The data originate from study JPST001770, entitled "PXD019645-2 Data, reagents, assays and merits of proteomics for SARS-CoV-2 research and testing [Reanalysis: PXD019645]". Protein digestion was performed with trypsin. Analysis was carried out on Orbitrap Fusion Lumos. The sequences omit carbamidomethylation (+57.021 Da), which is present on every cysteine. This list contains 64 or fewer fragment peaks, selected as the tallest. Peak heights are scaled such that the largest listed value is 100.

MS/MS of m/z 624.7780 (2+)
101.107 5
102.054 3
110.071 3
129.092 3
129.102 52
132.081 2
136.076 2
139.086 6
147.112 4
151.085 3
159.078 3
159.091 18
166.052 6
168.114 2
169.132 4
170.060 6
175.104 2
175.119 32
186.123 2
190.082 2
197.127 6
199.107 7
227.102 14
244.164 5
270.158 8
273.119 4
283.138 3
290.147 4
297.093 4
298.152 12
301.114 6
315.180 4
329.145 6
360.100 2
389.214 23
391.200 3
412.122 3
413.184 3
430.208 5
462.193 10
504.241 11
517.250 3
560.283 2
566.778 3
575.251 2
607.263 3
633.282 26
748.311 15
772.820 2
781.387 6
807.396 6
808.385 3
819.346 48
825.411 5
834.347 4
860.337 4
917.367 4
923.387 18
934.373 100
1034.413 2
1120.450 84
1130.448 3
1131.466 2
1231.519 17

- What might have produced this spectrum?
  KWDADEDVDR - 99%

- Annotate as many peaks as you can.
  934.373 y8, 1120.450 y9, 819.346 y7, 175.119 y1, 633.282 y5, 389.214 y3, 159.091 imm. W, 748.311 y6, 298.152 b2-NH3, 504.241 y4, 101.107 a1, 430.208 b3, 273.119 y2-NH3, 860.337 b7, 315.180 b2, 290.147 y2, 413.184 b3-NH3, 102.054 imm. E